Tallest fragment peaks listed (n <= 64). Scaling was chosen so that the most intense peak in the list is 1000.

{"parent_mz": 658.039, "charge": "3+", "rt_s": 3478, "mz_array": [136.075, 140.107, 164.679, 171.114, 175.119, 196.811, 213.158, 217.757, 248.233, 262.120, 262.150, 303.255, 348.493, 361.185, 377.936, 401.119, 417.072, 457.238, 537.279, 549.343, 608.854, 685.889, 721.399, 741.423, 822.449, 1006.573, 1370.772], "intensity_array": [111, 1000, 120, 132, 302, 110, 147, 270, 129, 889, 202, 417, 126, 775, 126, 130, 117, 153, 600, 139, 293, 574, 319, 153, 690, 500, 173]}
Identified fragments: b2 at 262.120 | b3 at 361.185 | y7 at 822.449 | y5 at 537.279 | y12(2+) at 685.889 | y8 at 1006.573 | y6 at 721.399 | y1 at 175.119 | y10(2+) at 608.854 | y2 at 262.150 | y12 at 1370.772 | b4-NH3 at 457.238 | y13-NH3(2+) at 741.423 | VI internal at 213.158 | PGPIK[+56.0262] internal at 549.343
Call: FNVIQPGPIK[+56.0262]TK[+56.0262]GAFSR
How sure: high, 90%
PTMs: propionylation on K10 and propionylation on K12 | Molecular formula: C92H146N24O24 | Backbone bonds with an ion: 10 of 16 | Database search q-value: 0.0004 | Precursor neutral mass: 1971.095 Da | Residues whose order the peaks leave open: F1-N2, I4-Q5, P6-G7, P8-I9, G13-F15

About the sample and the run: Taxonomy: Homo sapiens. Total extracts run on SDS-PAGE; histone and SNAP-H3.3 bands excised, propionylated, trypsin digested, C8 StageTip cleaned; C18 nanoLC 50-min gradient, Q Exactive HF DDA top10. Recorded for this sample: run type: blank. Protein digestion was performed with trypsin. Peptides were fragmented with HCD and the spectra were recorded on Q Exactive HF.